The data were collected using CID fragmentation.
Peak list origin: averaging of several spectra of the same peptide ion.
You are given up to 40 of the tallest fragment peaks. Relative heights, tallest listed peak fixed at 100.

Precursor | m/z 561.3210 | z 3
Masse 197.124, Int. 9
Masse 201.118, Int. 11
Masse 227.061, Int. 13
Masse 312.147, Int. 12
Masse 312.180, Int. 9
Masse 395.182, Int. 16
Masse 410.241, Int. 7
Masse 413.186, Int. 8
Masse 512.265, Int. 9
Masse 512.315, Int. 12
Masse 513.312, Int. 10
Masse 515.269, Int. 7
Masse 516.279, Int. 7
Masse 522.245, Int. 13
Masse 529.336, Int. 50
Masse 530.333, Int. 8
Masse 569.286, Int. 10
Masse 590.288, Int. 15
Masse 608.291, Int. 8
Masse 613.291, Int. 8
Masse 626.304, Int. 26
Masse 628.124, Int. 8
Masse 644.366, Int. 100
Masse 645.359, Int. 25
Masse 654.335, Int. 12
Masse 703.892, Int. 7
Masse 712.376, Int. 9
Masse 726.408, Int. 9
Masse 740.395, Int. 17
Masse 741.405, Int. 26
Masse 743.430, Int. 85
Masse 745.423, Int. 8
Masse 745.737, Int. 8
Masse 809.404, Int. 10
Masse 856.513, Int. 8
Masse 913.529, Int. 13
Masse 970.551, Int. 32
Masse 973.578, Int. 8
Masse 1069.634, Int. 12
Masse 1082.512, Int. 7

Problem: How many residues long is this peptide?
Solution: Length: 16 residues.

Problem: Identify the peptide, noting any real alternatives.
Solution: SIPVDTVGGIVDQLIR
Certainty: 99%
Also possible: none

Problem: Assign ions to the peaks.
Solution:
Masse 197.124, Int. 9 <PV internal>
Masse 201.118, Int. 11 <b2>
Masse 227.061, Int. 13 <?>
Masse 312.147, Int. 12 <PVD internal>
Masse 312.180, Int. 9 <?>
Masse 395.182, Int. 16 <?>
Masse 410.241, Int. 7 <?>
Masse 413.186, Int. 8 <?>
Masse 512.265, Int. 9 <b5>
Masse 512.315, Int. 12 <y4-NH3>
Masse 513.312, Int. 10 <?>
Masse 515.269, Int. 7 <?>
Masse 516.279, Int. 7 <?>
Masse 522.245, Int. 13 <?>
Masse 529.336, Int. 50 <y4>
Masse 530.333, Int. 8 <y4 isotope>
Masse 569.286, Int. 10 <PVDTVG internal>
Masse 590.288, Int. 15 <?>
Masse 608.291, Int. 8 <?>
Masse 613.291, Int. 8 <?>
Masse 626.304, Int. 26 <?>
Masse 628.124, Int. 8 <?>
Masse 644.366, Int. 100 <y5>
Masse 645.359, Int. 25 <y5 isotope>
Masse 654.335, Int. 12 <?>
Masse 703.892, Int. 7 <?>
Masse 712.376, Int. 9 <b7>
Masse 726.408, Int. 9 <y6-NH3>
Masse 740.395, Int. 17 <?>
Masse 741.405, Int. 26 <y14²⁺>
Masse 743.430, Int. 85 <y6>
Masse 745.423, Int. 8 <?>
Masse 745.737, Int. 8 <?>
Masse 809.404, Int. 10 <?>
Masse 856.513, Int. 8 <y7>
Masse 913.529, Int. 13 <y8>
Masse 970.551, Int. 32 <y9>
Masse 973.578, Int. 8 <?>
Masse 1069.634, Int. 12 <y10>
Masse 1082.512, Int. 7 <?>

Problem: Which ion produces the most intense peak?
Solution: The peak at m/z 644.366 belongs to y5, i.e. the last 5 residues (DQLIR), charge 1+.

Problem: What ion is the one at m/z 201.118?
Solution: At m/z 201.118 the ion is b2, which denotes the first 2 residues (SI), charge 1+.

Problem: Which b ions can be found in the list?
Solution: b2, b5 and b7.